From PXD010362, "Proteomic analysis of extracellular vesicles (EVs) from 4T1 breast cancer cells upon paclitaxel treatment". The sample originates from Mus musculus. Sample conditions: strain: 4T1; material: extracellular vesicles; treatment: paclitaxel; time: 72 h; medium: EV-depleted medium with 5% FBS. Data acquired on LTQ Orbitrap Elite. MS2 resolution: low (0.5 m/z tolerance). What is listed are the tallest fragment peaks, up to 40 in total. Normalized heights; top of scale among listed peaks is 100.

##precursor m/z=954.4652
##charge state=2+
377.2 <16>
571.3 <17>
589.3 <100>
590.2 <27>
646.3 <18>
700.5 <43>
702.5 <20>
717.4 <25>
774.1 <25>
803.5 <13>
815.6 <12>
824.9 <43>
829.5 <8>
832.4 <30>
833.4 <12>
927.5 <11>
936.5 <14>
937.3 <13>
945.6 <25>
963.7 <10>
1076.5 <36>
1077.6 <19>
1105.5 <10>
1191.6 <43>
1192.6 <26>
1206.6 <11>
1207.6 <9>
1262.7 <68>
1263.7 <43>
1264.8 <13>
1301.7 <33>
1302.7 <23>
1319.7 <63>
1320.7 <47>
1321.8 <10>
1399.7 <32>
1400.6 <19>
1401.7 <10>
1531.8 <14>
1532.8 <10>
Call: no confident match